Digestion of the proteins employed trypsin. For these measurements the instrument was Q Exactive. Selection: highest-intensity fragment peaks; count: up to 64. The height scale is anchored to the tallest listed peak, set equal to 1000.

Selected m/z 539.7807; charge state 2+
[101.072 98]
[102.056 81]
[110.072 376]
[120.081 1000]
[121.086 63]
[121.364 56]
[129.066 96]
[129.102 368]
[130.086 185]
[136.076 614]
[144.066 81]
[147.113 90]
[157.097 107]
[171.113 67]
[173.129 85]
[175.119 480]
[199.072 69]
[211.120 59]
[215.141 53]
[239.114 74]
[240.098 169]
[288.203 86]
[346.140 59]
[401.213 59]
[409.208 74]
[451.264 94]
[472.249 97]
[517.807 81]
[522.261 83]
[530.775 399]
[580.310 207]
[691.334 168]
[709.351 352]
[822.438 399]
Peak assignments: [(175.119, "y1+"), (288.203, "y2+"), (451.264, "y3+"), (580.310, "y4+"), (709.351, "y5+"), (822.438, "y6+"), (691.334, "y5-H2O+"), (239.114, "b2-H2O+"), (240.098, "b2-NH3+"), (101.072, "a1+"), (530.775, "precursor-H2O++"), (102.056, "E immonium"), (136.076, "Y immonium")]
Putative peptide: QQLEEYLR, 99%
PTMs: none; Chemical formula: C47H75N13O16; Theoretical neutral mass: 1077.5455 Da; Explained intensity: 50%; Bonds covered: 6 of 7; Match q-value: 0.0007; Precursor neutral mass: 1077.547 Da; Residues the ladder does not order: none